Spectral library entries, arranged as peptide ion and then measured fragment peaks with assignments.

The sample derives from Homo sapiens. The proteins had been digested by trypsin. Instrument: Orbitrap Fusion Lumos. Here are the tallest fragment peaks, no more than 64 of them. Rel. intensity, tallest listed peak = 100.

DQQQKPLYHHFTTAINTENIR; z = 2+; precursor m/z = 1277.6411
pk 161.619 7
pk 175.119 23 <y1>
pk 239.150 10
pk 240.135 20
pk 244.093 15 <b2>
pk 257.123 26 <QQ internal>
pk 372.150 17 <b3>
pk 374.210 11 <PLY internal>
pk 389.179 20
pk 402.247 13 <y3>
pk 441.207 9
pk 500.209 28 <b4>
pk 621.335 10
pk 644.599 9
pk 718.296 9
pk 746.380 17 <y6>
pk 963.997 30 <y16++>
pk 976.518 36
pk 1001.504 16 <b8>
pk 1028.031 13 <y17++>
pk 1028.541 29 <y17++ isotope>
pk 1031.550 12 <y9>
pk 1132.598 26 <y10>
pk 1138.559 27 <b9>
pk 1148.080 14
pk 1162.583 22
pk 1211.602 19 <y20-NH3++>
pk 1212.118 35
pk 1214.630 32
pk 1220.126 19 <y20++>
pk 1247.650 12
pk 1260.601 37
pk 1261.136 16
pk 1268.622 18 <prec-H2O++>
pk 1269.124 53 <prec-NH3++>
pk 1275.607 25 <b10>
pk 1279.662 34 <y11>
pk 1280.664 35 <y11 isotope>
pk 1416.723 57 <y12>
pk 1422.674 13 <b11>
pk 1553.777 51 <y13>
pk 1555.757 13
pk 1716.846 23 <y14>
pk 1809.972 14
pk 1926.971 77 <y16>
pk 1927.984 100 <y16 isotope>
Match probability: 0.99